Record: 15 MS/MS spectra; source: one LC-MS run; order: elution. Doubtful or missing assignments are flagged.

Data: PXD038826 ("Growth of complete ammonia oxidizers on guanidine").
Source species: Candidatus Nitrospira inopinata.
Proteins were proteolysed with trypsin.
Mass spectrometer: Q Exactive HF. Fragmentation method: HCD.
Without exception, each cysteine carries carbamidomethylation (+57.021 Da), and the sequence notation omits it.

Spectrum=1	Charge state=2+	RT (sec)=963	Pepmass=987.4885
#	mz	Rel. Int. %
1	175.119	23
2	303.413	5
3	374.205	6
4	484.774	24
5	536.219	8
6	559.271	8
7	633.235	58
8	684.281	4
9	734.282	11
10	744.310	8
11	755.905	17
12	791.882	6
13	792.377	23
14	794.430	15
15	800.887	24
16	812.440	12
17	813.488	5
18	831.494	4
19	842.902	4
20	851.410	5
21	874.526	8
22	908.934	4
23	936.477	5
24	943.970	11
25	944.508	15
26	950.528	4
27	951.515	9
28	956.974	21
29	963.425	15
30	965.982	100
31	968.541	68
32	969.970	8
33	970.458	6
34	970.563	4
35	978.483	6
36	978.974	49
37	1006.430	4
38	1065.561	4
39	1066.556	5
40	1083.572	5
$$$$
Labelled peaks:
y1 175.119
b3 374.205
y8++ 484.774
int(PPYCD) 633.235
y13-H2O++ 791.882
y13-NH3++ 792.377
y13++ 800.887
y14-NH3++ 842.902
y14++ 851.410
y8-H2O 950.528
y8-NH3 951.515
y8 968.541
precursor-H2O++ 978.483
precursor-NH3++ 978.974
b8 1006.430
y9-H2O 1065.561
y9-H2O isotope 1066.556
y9 1083.572
Interpretation: (carb)-TKTPPYCDGTHQTLRR (0.20); else TK(carb)TPPYCDGTHQTLRR (0.15); else something else (0.65)

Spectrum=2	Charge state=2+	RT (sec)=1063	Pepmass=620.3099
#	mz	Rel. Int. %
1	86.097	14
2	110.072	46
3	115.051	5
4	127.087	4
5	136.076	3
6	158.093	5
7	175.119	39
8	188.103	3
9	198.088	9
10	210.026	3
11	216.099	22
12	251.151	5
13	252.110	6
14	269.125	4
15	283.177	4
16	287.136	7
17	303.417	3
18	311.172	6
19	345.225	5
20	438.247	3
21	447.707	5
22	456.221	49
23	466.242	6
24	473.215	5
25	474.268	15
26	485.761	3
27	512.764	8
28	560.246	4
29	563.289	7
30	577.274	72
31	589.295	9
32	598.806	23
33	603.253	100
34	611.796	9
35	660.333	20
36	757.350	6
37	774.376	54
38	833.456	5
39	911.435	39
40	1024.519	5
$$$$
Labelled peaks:
imm(L/I) 86.097
imm(H) 110.072
b1 115.051
y1-NH3 158.093
y1 175.119
a2 188.103
b2-H2O 198.088
b2 216.099
int(LH) 251.151
int(HN) 252.110
b3-H2O 311.172
y3 345.225
a4 438.247
y8-NH3++ 447.707
y8++ 456.221
b4 466.242
y4 474.268
y9++ 512.764
y10++ 563.289
y5 589.295
precursor-NH3++ 611.796
y6 660.333
y7-NH3 757.350
y7 774.376
y8 911.435
y9 1024.519
Interpretation: (carb)-ATLHNADEVAR (0.85); else something else (0.15)
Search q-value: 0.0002 | Protein: DNA ligase (ligA, A0A0S4KWY7) | Taxon: Candidatus Nitrospira

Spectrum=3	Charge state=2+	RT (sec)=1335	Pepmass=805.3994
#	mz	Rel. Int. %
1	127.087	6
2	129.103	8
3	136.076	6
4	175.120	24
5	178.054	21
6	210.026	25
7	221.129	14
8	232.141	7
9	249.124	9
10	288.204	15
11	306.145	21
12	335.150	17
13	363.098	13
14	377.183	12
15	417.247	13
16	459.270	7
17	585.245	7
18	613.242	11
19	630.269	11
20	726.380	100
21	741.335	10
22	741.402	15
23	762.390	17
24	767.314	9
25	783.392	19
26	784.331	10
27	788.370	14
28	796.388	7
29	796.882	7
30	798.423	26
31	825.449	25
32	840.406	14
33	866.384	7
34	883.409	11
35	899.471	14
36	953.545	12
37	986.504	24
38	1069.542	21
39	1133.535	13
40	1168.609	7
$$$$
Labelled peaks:
y1 175.120
a2 221.129
b2 249.124
b3 306.145
b4 377.183
y4 459.270
y7 741.402
precursor-NH3++ 796.388
y8 798.423
y9 899.471
y10 986.504
y11-CH4SO 1069.542
y11 1133.535
y12-CH4SO 1168.609
Interpretation: TFGAVM(ox)STGPNAGQVR selected as M+1 (0.99)
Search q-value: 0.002 | Protein: CRISPR-associated protein Csd2 (NITINOP_2581, A0A0S4KSV4) | Taxon: Candidatus Nitrospira

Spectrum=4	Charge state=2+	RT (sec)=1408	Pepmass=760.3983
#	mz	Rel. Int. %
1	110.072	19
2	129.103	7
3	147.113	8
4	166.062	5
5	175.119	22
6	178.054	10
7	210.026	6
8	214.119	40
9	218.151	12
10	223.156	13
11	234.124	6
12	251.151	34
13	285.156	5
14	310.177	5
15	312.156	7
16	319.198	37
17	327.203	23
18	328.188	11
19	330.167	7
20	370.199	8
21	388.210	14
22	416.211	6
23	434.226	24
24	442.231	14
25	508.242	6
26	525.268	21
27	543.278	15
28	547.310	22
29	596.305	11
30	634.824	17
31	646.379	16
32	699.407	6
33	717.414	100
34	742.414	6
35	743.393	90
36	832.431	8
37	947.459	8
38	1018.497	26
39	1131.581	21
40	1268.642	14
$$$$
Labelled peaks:
imm(H) 110.072
y1 175.119
a2 223.156
b2 251.151
b3-H2O 370.199
b3 388.210
y11++ 634.824
y7 832.431
y8 947.459
y9 1018.497
y10 1131.581
y11 1268.642
Interpretation: LHHLADETAAVWR selected as M+1 (0.99)
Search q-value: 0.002 | Protein: Uncharacterized protein (NITINOP_1997, A0A0S4KUH3) | Taxon: Candidatus Nitrospira

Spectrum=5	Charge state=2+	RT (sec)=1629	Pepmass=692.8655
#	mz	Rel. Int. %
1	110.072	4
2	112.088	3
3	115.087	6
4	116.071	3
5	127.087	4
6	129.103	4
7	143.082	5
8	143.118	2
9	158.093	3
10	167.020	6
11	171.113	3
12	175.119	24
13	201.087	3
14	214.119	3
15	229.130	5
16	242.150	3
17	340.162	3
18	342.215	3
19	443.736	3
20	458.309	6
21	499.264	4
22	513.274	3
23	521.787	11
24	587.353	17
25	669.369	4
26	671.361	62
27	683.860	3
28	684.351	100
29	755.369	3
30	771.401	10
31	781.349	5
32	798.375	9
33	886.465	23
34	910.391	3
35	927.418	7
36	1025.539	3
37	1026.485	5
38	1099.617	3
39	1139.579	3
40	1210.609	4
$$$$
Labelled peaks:
imm(R-NH3) 112.088
a1 115.087
b1 143.082
y1-NH3 158.093
y1 175.119
int(AE) 201.087
b2 214.119
y2-NH3 229.130
y3-NH3 342.215
y8++ 443.736
y4 458.309
b4 499.264
y9-NH3++ 513.274
y9++ 521.787
y5 587.353
precursor-H2O++ 683.860
precursor-NH3++ 684.351
y7-H2O 771.401
b7-NH3 781.349
b7 798.375
y8 886.465
b8-NH3 910.391
b8 927.418
y9-NH3 1025.539
b9 1026.485
b10 1139.579
b11 1210.609
Interpretation: (carb)-VAERPSDEVLAR (0.85); else something else (0.15)
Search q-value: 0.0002 | Protein: Protease Do (degP, A0A0S4KWP4) | Taxon: Candidatus Nitrospira

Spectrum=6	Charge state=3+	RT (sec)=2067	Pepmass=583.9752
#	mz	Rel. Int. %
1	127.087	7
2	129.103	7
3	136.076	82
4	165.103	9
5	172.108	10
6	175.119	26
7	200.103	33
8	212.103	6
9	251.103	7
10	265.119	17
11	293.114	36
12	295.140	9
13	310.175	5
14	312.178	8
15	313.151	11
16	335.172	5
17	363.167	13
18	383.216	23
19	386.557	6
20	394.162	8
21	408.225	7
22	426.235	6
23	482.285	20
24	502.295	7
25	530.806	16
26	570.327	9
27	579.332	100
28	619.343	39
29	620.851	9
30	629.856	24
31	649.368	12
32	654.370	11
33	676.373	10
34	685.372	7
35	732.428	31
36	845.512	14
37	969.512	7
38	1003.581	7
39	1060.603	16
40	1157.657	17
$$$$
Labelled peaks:
imm(Y) 136.076
a2 172.108
y1 175.119
b2 200.103
int(PGG) 212.103
int(YE-CO) 265.119
int(YE) 293.114
y5++ 310.175
y2 312.178
int(TPGG) 313.151
a3 335.172
b3 363.167
y3 383.216
int(YET) 394.162
int(PGGTI) 426.235
y4 482.285
y9++ 502.295
y10++ 530.806
y11-H2O++ 570.327
y11++ 579.332
y5 619.343
y12-H2O++ 620.851
y12++ 629.856
y13-H2O++ 685.372
y6 732.428
y7 845.512
y9 1003.581
y10 1060.603
y11 1157.657
Interpretation: (carb)-GVYETPGGTILHVAHR (0.85); else something else (0.15)
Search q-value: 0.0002 | Protein: Argininosuccinate synthase (argG, A0A0S4KP38) | Taxon: Candidatus Nitrospira

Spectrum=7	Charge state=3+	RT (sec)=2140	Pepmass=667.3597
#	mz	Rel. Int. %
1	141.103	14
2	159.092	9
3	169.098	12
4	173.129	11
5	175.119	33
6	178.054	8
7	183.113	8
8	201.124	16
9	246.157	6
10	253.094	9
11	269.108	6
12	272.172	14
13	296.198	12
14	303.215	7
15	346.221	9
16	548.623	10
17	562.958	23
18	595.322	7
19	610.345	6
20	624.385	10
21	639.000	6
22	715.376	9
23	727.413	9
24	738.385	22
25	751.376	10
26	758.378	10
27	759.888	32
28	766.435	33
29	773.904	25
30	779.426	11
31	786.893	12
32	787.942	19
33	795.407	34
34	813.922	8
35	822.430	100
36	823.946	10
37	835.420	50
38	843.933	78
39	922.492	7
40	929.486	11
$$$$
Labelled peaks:
int(PA-CO) 141.103
int(PA) 169.098
a2 173.129
y1 175.119
b2-H2O 183.113
b2 201.124
b3-H2O 296.198
y2 346.221
y15+++ 562.958
y13-NH3++ 751.376
y6 758.378
y13++ 759.888
y14-NH3++ 786.893
y14++ 795.407
y15-NH3++ 835.420
y15++ 843.933
Interpretation: LSIPAGTAVRFEPGEEK(carb)R (0.25); else something else (0.75)

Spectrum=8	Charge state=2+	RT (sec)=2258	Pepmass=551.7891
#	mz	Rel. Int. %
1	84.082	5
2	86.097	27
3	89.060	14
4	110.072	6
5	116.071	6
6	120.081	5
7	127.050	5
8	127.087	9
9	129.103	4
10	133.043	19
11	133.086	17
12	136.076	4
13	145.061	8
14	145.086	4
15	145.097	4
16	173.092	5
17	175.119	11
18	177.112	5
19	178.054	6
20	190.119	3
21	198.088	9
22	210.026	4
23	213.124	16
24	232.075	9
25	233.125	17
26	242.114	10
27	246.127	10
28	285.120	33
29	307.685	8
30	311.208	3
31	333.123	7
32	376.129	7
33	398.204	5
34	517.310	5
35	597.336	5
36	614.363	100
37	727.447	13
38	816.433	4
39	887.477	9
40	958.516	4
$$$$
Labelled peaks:
imm(L/I) 86.097
imm(C(cam)) 133.043
b1 145.061
y1 175.119
b2-H2O 198.088
int(AC) 232.075
y6++ 307.685
b3 376.129
y5 517.310
y6-NH3 597.336
y6 614.363
y7 727.447
y8 887.477
y9 958.516
Interpretation: (carb)-TACIPAGLTR (0.90)
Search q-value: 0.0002 | Protein: Lipoprotein (NITINOP_1896, A0A0S4KWS9) | Taxon: Candidatus Nitrospira

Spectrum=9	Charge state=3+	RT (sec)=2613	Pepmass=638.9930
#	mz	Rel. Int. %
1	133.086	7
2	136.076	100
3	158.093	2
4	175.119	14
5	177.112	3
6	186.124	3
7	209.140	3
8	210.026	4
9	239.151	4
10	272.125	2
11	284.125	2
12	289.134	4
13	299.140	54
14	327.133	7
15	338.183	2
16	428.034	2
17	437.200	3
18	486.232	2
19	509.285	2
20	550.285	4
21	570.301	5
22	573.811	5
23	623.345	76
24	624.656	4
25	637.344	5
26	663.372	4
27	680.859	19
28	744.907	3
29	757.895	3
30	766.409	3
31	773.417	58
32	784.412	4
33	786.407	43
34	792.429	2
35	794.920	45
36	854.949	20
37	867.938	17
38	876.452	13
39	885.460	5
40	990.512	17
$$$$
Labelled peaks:
imm(Y) 136.076
y1-NH3 158.093
y1 175.119
y2-NH3 289.134
a2 299.140
b2 327.133
y3 437.200
y4 550.285
y9++ 573.811
y10++ 623.345
y5 663.372
y11++ 680.859
y12-NH3++ 757.895
y12++ 766.409
y13-NH3++ 786.407
y13++ 794.920
y14-NH3++ 867.938
y14++ 876.452
y8 990.512
Interpretation: YYGK(carb)DVRPTEILMMR (0.90)
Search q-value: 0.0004 | Protein: Ysc84 actin-binding domain-containing protein (NITINOP_0833, A0A0S4KR67) | Taxon: Candidatus Nitrospira

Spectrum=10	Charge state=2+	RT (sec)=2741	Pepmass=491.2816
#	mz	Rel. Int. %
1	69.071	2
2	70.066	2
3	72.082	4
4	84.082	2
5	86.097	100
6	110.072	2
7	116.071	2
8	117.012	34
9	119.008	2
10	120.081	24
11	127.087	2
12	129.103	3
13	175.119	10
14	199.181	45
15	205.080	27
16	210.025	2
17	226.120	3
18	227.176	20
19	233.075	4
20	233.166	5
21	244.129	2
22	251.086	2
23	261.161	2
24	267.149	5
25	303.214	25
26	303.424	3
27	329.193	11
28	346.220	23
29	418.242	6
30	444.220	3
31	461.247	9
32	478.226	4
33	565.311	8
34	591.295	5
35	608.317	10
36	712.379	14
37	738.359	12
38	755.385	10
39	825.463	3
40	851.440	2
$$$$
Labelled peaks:
imm(L/I) 86.097
imm(F) 120.081
y1 175.119
a2 199.181
b2 227.176
int(LF-CO) 233.166
int(LF) 261.161
y2-NH3 329.193
y2 346.220
y3-NH3 444.220
y3 461.247
y4-NH3 591.295
y4 608.317
y5-NH3 738.359
y5 755.385
y6-NH3 851.440
Interpretation: ILFFDK(carb)R (0.90)
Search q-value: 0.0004 | Protein: Methylamine utilization protein MauG (ccpA, A0A0S4KVN1) | Taxon: Candidatus Nitrospira

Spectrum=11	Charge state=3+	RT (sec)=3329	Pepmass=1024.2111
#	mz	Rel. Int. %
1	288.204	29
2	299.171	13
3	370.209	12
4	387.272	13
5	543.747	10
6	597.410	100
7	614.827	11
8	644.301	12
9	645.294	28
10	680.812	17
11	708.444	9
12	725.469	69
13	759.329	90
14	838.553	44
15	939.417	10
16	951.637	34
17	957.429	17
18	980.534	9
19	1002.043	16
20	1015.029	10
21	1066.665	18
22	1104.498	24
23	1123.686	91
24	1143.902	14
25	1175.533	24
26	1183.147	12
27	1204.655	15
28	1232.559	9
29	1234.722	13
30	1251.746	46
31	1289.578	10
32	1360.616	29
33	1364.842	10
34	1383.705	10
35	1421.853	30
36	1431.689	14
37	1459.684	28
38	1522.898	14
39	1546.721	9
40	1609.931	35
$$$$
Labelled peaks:
y2 288.204
int(GLQ) 299.171
y3 387.272
b10-H2O++ 543.747
y5 597.410
b6 644.301
b13++ 645.294
b14++ 680.812
y6-NH3 708.444
y6 725.469
b7 759.329
y7 838.553
b9-H2O 939.417
y8 951.637
b9 957.429
y9 1066.665
b10 1104.498
y10 1123.686
b11 1175.533
y24-NH3++ 1204.655
b12 1232.559
y11-NH3 1234.722
y11 1251.746
b13 1289.578
b14 1360.616
y13 1421.853
a15 1431.689
b15 1459.684
y14 1522.898
b16 1546.721
y15 1609.931
Interpretation: AARESEDPTFAGGAVSTGLQGDLIQPLVIR selected as M+2 (0.99)
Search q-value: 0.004 | Protein: Plastocyanin-like domain-containing protein (NITINOP_0723, A0A0S4KVS0) | Taxon: Candidatus Nitrospira

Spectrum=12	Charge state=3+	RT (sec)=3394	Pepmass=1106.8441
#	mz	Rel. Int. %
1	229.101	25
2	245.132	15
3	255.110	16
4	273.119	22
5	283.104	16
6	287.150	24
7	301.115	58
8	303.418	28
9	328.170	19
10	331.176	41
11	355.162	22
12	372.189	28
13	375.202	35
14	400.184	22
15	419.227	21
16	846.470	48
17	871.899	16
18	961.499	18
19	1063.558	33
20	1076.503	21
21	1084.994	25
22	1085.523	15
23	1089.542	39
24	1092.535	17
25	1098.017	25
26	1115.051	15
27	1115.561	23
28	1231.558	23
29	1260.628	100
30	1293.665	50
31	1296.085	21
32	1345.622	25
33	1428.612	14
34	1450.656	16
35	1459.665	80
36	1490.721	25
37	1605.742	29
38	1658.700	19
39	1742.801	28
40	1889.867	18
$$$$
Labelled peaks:
int(PM) 229.101
int(GDGA) 301.115
int(PMV) 328.170
a5 372.189
b5 400.184
y8 846.470
y16++ 871.899
y9 961.499
y10 1092.535
y22++ 1231.558
y12 1260.628
y23++ 1296.085
y24++ 1345.622
y26-H2O++ 1450.656
y26++ 1459.665
y14 1490.721
y15 1605.742
y16 1742.801
y17 1889.867
Interpretation: VGDGAPMVESENELFHDTEPAMDSAGLTLER selected as M+1 (0.90)
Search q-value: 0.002 | Protein: Uncharacterized protein (NITINOP_3039, A0A0S4KZV5) | Taxon: Candidatus Nitrospira

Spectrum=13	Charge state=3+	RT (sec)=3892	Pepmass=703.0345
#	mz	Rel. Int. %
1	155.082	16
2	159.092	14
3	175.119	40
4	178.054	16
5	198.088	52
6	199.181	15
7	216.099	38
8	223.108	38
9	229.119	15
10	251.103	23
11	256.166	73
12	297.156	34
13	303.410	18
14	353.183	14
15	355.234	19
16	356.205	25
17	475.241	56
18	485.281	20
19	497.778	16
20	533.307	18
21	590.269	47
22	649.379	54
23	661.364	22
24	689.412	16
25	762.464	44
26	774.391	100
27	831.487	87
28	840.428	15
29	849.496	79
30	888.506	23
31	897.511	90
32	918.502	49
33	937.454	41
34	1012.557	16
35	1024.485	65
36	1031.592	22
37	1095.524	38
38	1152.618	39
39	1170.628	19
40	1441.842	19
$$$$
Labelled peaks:
imm(W) 159.092
y1 175.119
int(SY-CO) 223.108
int(LD) 229.119
int(SY) 251.103
b3 356.205
y3 475.241
b9-H2O++ 497.778
y4 590.269
b6 649.379
b7 762.464
y6 774.391
b8-H2O 831.487
b8 849.496
y7 937.454
b9 1012.557
y8 1024.485
y9 1095.524
b11-H2O 1152.618
b11 1170.628
Interpretation: (carb)-VGRPPVLSYASYALDNWR (0.80); else something else (0.20)

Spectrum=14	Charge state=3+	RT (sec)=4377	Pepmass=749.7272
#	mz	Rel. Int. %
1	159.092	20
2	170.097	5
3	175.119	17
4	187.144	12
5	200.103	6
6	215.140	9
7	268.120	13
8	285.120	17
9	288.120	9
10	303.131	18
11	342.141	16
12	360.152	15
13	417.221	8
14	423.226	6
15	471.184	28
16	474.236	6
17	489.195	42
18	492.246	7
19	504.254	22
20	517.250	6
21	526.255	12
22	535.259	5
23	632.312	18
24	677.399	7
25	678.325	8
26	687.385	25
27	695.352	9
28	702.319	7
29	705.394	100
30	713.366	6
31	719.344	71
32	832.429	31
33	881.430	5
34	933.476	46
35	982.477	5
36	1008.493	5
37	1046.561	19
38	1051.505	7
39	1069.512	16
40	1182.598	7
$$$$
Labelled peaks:
imm(W) 159.092
y1 175.119
int(IT-CO) 187.144
int(IT) 215.140
int(SQS-H2O) 285.120
int(SQS) 303.131
y3 417.221
b4-NH3 423.226
y4 504.254
y5 632.312
b6-H2O 695.352
y6-NH3 702.319
b6 713.366
y6 719.344
y7 832.429
b7-H2O 881.430
y8 933.476
b8-H2O 982.477
y9 1046.561
b9-H2O 1069.512
b10-H2O 1182.598
Interpretation: QPITSWWTSLLTLSQSNQR selected as M+1 (0.99)
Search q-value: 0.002 | Protein: Putative Vitamin B12 transporter BtuB (NITINOP_2550, A0A0S4L0I7) | Taxon: Candidatus Nitrospira

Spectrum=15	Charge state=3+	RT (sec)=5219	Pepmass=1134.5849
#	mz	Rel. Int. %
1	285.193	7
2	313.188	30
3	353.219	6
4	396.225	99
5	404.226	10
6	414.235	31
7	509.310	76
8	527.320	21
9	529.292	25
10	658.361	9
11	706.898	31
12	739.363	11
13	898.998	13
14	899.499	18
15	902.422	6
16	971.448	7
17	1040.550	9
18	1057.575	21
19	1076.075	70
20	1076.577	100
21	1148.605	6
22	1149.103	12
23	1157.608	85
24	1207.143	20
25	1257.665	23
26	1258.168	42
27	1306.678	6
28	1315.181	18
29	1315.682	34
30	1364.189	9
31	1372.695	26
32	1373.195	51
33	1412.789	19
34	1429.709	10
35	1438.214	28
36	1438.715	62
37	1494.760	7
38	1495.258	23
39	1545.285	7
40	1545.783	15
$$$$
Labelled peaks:
a3 285.193
b3 313.188
b4-H2O 396.225
y4 404.226
b4 414.235
b5-H2O 509.310
b5 527.320
y10++ 529.292
b6 658.361
y13++ 706.898
y17++ 898.998
y17++ isotope 899.499
b9-H2O 971.448
y10-NH3 1040.550
y10 1057.575
y20++ 1076.075
y20++ isotope 1076.577
y21-H2O++ 1148.605
y21-NH3++ 1149.103
y21++ 1157.608
y22++ 1207.143
y23++ 1257.665
y23++ isotope 1258.168
y24-NH3++ 1306.678
y24++ 1315.181
y24++ isotope 1315.682
y25-NH3++ 1364.189
y25++ 1372.695
y25++ isotope 1373.195
y13 1412.789
y26-NH3++ 1429.709
y26++ 1438.214
y26++ isotope 1438.715
y27++ 1494.760
y27++ isotope 1495.258
y28++ 1545.285
y28++ isotope 1545.783
Interpretation: (carb)-GVLTLMDDTVYPQEGVLDLLEPGLRTETGAR (0.40); else something else (0.60)